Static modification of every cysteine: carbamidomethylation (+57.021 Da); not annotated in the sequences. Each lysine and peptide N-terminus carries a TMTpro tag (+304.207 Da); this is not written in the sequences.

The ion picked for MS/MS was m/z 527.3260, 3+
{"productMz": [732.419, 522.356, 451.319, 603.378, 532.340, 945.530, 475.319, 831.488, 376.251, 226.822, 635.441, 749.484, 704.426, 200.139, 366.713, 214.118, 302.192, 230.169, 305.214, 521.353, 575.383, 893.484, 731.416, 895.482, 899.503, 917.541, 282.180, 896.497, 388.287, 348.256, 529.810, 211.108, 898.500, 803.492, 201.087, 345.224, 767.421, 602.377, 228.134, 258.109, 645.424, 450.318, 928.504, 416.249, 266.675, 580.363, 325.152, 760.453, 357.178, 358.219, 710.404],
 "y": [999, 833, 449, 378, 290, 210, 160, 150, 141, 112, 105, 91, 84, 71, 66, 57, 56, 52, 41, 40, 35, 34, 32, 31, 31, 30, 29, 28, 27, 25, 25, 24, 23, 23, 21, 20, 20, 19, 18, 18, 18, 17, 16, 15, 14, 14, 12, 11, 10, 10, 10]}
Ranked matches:
1. AVGAEVNIAK (99%)
Calculated mass: 1578.9590 Da | Share of listed intensity explained: 84% | Cleavages seen: 9 of 9 | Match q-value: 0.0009 | From protein: TIGR03545 family protein (Bd2946, Q6MJ40) | Location: 56-65 | Protein's organism: Bdellovibrio bacteriovorus | Measured neutral mass: 1578.956 Da
Labelled peaks:
- y1 +K, 451.319
- y2 +A, 522.356
- y3 +I, 635.441
- y4 +N, 749.484
- b1 +A, 376.251
- b2 +V, 475.319
- b3 +G, 532.340
- b4 +A, 603.378
- b5 +E, 732.419
- b6 +V, 831.488
- b7 +N, 945.530
- b7-NH3, 928.504
- a1, 348.256
- a4, 575.383
- a5, 704.426
- a6, 803.492
- a7, 917.541
- NI-CO internal, 200.139
- AE internal, 201.087
- VN internal, 214.118
- NI internal, 228.134
- GAE internal, 258.109
- VGAE internal, 357.178
- intact tag, 305.214

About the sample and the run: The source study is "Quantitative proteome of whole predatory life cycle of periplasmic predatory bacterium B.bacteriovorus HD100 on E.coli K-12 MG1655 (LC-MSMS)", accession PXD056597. Taxonomy: Bdellovibrio bacteriovorus HD100. The digesting enzyme was trypsin. Run on Orbitrap Fusion Lumos.